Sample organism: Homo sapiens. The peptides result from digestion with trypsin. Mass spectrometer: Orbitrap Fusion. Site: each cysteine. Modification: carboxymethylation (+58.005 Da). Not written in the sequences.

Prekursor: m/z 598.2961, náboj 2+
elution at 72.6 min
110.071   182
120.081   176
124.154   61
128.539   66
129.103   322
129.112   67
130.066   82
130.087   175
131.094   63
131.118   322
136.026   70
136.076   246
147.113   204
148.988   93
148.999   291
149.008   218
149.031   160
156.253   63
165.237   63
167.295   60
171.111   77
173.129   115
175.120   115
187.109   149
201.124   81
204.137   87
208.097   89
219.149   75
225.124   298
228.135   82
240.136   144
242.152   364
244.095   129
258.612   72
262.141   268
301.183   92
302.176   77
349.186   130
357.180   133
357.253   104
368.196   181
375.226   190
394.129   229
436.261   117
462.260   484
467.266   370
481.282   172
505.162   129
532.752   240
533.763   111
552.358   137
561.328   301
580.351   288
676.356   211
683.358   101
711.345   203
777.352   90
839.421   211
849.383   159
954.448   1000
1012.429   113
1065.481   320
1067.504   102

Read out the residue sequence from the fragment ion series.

Since the precursor at m/z 598.2961 has charge 2+, its neutral mass is 1194.578 Da.

y ladder, starting at 19.018 for water plus a proton, read from the C-terminus:
y1 147.113: +128.095 = K
y2 262.141: +115.028 = D
y3 375.226: +113.085 = L/I
y4 462.260: +87.034 = S
y5 561.328: +99.068 = V
y6 676.356: +115.028 = D
y7 839.421: +163.065 = Y
y8 954.448: +115.027 = D
Whole peptide (MH+) minus the last y ion: 241.14 = a gap that could be L/I + Q

The b ions, taken from the N-terminus, build up from a proton (1.007):
b2 242.152: +241.145 = a gap that could be L/I + Q
b3 357.180: +115.028 = D

Result: [241.145 Da]DYDVSLDK, incomplete where a mass is shown. L stands for leucine or isoleucine, which have the same mass.

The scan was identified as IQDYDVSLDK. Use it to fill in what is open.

241.145 Da is IQ, whose residues add up to 241.143.
The peptide's calculated mass is 1194.577 Da.

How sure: 99%
Marked peaks: 147.113: y1; 262.141: y2; 375.226: y3; 462.260: y4; 561.328: y5; 676.356: y6; 839.421: y7; 954.448: y8; 242.152: b2; 357.180: b3; 129.103: y1-H2O; 130.087: y1-NH3; 1065.481: y9-NH3; 532.752: y9-H2O++; 225.124: b2-NH3; 173.129: int. SL-CO; 187.109: int. VS; 201.124: int. SL; 244.095: int. QD; 394.129: int. DYD; 136.076: Y immonium